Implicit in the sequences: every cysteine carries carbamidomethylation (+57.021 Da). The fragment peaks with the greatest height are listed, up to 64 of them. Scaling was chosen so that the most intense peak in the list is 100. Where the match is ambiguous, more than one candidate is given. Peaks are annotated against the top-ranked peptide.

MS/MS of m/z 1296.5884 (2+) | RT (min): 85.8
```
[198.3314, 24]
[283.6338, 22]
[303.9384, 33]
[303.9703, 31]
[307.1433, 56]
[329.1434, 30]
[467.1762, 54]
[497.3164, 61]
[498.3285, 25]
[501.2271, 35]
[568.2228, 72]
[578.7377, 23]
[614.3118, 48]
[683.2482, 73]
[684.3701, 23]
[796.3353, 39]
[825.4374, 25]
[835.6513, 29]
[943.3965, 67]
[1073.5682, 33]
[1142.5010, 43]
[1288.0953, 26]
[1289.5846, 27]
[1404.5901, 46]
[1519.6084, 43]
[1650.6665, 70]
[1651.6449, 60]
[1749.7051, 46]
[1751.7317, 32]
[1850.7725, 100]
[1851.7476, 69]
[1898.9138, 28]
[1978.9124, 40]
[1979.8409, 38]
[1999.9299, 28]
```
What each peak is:
- y2 +CK, 307.1433
- y3 +C, 467.1762
- y4 +T, 568.2228
- y5 +D, 683.2482
- y6 +L, 796.3353
- y7 +F, 943.3965
- y9 +AQ, 1142.5010
- y10 +F, 1289.5846
- y11 +D, 1404.5901
- y12 +D, 1519.6084
- y13 +M, 1650.6665
- y14 +V, 1749.7051
- y15 +T, 1850.7725
- b5, 501.2271
- b6 +L, 614.3118
- b10, 1073.5682
- b8-18, 825.4374
- precursor-17^2+, 1288.0953
- internal AEQ, 329.1434
ID: ATAEQLKTVMDDFAQFLDTCCK [almost certain, 99%]
Error: -3.2 ppm; Backbone bonds with an ion: 15 of 21; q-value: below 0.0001; Protein's organism: Mus musculus; Measured neutral mass: 2591.162 Da

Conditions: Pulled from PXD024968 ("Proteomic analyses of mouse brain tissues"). Sample from Mus musculus. The protein sample was treated with trypsin for digestion. Instrument used: Q Exactive HF. Fragmentation used: HCD.